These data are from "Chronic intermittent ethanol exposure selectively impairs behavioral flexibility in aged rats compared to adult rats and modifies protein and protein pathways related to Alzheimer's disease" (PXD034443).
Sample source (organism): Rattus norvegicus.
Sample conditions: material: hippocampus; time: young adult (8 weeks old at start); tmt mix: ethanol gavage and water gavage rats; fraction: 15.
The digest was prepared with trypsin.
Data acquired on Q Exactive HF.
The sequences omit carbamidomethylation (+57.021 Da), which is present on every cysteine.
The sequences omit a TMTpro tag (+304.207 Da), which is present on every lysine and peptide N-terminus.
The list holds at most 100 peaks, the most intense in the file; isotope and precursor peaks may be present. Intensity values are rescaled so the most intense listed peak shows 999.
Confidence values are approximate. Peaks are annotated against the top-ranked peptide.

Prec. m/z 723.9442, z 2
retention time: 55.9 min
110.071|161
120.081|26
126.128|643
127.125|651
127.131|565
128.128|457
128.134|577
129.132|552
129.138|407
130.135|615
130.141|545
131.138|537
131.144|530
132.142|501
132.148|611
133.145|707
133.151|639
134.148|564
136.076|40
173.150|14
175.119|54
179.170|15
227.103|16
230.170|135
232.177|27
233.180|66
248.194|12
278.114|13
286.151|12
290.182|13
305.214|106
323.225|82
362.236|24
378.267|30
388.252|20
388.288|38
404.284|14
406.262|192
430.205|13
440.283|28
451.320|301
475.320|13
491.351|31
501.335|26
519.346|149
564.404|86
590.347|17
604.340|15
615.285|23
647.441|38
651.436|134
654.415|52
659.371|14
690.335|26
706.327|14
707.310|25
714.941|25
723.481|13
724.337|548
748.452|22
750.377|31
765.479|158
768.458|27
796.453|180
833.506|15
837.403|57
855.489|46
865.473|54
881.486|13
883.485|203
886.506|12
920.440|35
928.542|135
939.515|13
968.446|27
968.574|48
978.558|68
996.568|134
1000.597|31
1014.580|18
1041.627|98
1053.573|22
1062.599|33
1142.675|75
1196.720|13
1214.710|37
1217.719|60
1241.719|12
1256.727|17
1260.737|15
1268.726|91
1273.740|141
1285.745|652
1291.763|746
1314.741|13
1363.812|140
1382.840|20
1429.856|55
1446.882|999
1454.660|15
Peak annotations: reporter (126.13), reporter (127.13), reporter (127.13), reporter (128.13), reporter (128.13), reporter (129.13), reporter (129.14), reporter (130.14), reporter (130.14), reporter (131.14), reporter (131.14), reporter (132.14), reporter (132.15), reporter (133.15), reporter (133.15), reporter (134.15), Y immonium (136.08), whole tag (305.21), a1 (378.27), b1 (406.26), y1 (451.32), a2 (491.35), b2-H2O (501.34), b2 (519.35), y2 (564.40), y3 (651.44), a3 (654.42), p-H2O(2+) (714.94), y4-NH3 (748.45), y4 (765.48), a4 (768.46), b4 (796.45), a5 (855.49), b5-H2O (865.47), b5 (883.49), y5 (928.54), a6 (968.57), b6-H2O (978.56), b6 (996.57), y6 (1041.63), p (1446.88)
Peptide: TLYNSIK 99%
Formula: C54[13C]14H113N11[15N]4O18; Error: -0.0 ppm; Bond coverage: 6 of 6; Source protein: Pleckstrin and Sec7 domain containing 2 (Psd2, A0ABK0L6K1); Location: 514-520; Organism: Rattus norvegicus; Precursor neutral mass: 1445.874 Da